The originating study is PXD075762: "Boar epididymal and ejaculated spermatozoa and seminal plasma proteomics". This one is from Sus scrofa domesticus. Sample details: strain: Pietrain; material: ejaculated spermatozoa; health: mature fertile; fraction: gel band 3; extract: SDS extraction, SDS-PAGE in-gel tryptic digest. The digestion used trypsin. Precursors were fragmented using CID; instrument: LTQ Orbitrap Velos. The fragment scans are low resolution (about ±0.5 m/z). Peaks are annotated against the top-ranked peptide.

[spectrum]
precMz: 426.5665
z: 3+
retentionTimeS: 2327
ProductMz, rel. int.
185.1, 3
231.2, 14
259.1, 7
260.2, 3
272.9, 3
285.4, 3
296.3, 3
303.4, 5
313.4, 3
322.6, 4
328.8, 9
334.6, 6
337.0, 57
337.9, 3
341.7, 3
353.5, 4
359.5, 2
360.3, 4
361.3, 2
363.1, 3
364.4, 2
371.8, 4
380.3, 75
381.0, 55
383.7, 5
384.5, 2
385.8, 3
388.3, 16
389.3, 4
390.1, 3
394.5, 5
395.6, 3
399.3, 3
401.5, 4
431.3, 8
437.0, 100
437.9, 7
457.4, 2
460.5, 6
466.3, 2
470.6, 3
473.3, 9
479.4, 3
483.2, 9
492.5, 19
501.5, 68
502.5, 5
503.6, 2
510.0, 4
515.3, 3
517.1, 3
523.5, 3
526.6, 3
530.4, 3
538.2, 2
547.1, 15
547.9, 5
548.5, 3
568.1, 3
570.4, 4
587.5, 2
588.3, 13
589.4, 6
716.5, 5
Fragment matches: 431.3 y_3 +QQR | 337.0 y_5^2 +KL | 380.3 y_6^2 +S | 437.0 y_7^2 +L | 501.5 y_8^2 +E | 492.5 y_8-H2O^2 | 388.3 b_3-H2O | 588.3 b_5-H2O | 389.3 b_3-H2O iso1 | 589.4 b_5-H2O iso1
Best hit: EFELSKLQQR
Confidence: secure
Other contenders: none in contention
Calculated mass: 1276.6776 Da
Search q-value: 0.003
Species: Sus scrofa
Order not shown by the fragments: E1-F2, K6-L7, Q8-R10